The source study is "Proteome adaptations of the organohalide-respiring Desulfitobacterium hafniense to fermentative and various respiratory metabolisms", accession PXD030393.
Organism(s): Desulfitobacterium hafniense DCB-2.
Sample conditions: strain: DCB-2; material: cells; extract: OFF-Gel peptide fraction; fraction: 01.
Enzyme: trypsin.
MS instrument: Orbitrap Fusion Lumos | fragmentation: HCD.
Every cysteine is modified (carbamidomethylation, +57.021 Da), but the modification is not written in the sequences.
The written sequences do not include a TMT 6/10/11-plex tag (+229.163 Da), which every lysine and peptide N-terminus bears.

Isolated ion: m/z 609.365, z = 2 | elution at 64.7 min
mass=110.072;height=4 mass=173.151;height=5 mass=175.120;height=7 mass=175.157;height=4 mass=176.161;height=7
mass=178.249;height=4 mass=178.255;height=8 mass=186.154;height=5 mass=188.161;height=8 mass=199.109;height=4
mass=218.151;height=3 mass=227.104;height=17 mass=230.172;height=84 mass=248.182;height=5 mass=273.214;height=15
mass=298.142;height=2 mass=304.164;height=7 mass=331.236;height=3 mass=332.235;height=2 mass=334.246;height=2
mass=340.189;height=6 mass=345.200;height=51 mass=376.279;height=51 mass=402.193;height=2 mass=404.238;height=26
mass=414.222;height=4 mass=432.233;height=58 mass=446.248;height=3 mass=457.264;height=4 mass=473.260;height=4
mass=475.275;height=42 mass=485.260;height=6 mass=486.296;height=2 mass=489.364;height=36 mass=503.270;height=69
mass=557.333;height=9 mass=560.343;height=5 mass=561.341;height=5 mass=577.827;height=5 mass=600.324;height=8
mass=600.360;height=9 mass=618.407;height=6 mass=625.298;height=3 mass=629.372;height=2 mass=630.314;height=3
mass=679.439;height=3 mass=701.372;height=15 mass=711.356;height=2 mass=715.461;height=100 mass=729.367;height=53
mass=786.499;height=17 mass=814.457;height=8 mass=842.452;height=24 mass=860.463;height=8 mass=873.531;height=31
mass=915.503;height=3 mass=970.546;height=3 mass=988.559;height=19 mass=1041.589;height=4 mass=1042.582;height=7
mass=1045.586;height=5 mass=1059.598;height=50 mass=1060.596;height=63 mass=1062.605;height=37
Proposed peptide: DSAPEIK
Confidence: 99%
Molecular formula: C48[13C]8H94N10[15N]2O17 | Calculated mass: 1216.7069 Da | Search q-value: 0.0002 | From protein: PF06940 domain protein (Dhaf_2589, B8FVA7) | Protein's organism: Desulfitobacterium hafniense | Measured neutral mass: 1216.715 Da | Residues whose order the peaks leave open: none
Fragment assignments:
y1 +K	376.279
y2 +I	489.364
y3 +E	618.407
y4 +P	715.461
y5 +A	786.499
y6 +S	873.531
b1 +D	345.200
b2 +S	432.233
b3 +A	503.270
b4 +P	600.324
b5 +E	729.367
b6 +I	842.452
b2-H2O	414.222
b3-H2O	485.260
b5-H2O	711.356
a2	404.238
a3	475.275
a5	701.372
a6	814.457
parent-H2O 2+	600.360
internal-PE-CO	199.109
internal-PE	227.104
internal-APE	298.142
internal-PEI	340.189
whole tag	230.172